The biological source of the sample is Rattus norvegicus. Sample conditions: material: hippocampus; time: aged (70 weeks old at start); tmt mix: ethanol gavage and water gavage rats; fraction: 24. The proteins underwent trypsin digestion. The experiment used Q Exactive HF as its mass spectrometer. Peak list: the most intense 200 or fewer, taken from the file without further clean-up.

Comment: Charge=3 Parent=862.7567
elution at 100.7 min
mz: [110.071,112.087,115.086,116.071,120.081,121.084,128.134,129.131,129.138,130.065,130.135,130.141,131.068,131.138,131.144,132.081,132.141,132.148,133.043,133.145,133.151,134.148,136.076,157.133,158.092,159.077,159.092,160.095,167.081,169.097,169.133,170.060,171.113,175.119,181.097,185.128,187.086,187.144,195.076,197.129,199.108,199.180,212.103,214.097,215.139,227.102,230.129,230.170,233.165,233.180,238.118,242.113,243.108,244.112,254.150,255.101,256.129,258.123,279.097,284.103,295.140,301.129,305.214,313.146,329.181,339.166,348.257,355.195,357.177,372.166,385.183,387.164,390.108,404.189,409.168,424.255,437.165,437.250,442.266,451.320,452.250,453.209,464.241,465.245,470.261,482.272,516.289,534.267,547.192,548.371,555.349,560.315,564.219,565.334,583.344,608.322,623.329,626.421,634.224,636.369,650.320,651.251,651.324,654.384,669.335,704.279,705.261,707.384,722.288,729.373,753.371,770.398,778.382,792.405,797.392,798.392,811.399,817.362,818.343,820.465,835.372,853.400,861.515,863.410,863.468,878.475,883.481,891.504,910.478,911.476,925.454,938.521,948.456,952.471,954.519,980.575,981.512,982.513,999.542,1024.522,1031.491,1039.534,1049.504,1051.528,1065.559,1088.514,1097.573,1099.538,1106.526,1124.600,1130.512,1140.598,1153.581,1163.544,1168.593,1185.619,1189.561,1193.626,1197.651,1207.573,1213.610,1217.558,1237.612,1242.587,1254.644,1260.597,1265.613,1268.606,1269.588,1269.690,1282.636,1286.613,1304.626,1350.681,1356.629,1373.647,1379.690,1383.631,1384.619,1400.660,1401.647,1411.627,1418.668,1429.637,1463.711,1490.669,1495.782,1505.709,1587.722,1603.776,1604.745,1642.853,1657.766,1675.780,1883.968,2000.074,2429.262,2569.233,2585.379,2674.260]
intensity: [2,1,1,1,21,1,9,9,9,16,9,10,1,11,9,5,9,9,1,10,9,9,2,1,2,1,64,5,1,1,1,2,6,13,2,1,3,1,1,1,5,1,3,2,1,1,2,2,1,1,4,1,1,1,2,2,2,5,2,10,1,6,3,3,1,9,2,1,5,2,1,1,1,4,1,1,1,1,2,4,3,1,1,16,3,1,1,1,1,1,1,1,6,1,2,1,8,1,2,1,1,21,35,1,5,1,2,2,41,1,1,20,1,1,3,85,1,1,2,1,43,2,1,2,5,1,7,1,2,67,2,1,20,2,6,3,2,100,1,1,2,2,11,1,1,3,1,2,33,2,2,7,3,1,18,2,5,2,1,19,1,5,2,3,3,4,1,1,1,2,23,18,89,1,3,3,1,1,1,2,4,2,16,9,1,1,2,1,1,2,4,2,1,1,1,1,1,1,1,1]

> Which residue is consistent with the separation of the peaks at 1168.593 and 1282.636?
gap=114.043; residue=asparagine (N); residue mass=114.043

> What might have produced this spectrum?
(+304.21)-C(+57.02)WFLAWNPTGTLLASC(+57.02)GGDR
How sure: confident

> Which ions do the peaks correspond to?
982.513 b5 | 1304.626 y13 | 798.392 b3 | 911.476 b4 | 159.092 imm. W | 835.372 y8 | 722.288 y7 | 651.324 b2 | 1106.526 y11 | 1282.636 b7 | 120.081 imm. F | 651.251 y6 | 770.398 a3 | 948.456 y9 | 1207.573 y12 | 1286.613 y13-H2O | 1168.593 b6 | 1418.668 y14 | 465.245 b1 | 175.119 y1 | 1049.504 y10 | 131.138 tag reporter | 133.145 tag reporter | 130.141 tag reporter | 129.138 tag reporter | 128.134 tag reporter | 129.131 tag reporter | 133.151 tag reporter | 132.141 tag reporter | 130.135 tag reporter | 131.144 tag reporter | 134.148 tag reporter | 132.148 tag reporter | 623.329 a2 | 883.481 a4 | 1140.598 a6 | 564.219 y5 | 301.129 internal-WN | 171.113 internal-PT-CO | 954.519 a5 | 199.108 internal-PT | 258.123 internal-AW | 160.095 imm. W iso1 | 1189.561 y12-H2O | 357.177 internal-PTGT | 1401.647 y14-NH3 | 404.189 y4 | 1604.745 y15 | 238.118 internal-PTG-H2O | 1088.514 y11-H2O | 212.103 internal-NP | 305.214 tag ion | 1254.644 a7 | 470.261 internal-PTGTL | 372.166 internal-AWN | 1400.660 y14-H2O | 230.129 internal-AW-CO | 583.344 internal-PTGTLL | 256.129 internal-PTG | 634.224 y6-NH3 | 705.261 y7-NH3 | 181.097 internal-PT-H2O | 818.343 y8-NH3 | 1031.491 y10-H2O | 158.092 y1-NH3 | 437.250 a1 | 1675.780 y16 | 704.279 y7-H2O | 547.192 y5-NH3 | 121.084 imm. F iso1 | 387.164 y4-NH3 | 1587.722 y15-NH3 | 185.128 internal-LA | 1265.613 b7-NH3 | 159.077 internal-TG | 112.087 imm. R-NH3 | 817.362 y8-H2O | 390.108 internal-C(+57.02)GGD | 133.043 imm. C(cam) | 157.133 internal-LA-CO | 1379.690 b8 | 1463.711 b9-NH3 | 215.139 internal-TL | 1657.766 y16-H2O | 187.144 internal-TL-CO | 197.129 internal-TL-H2O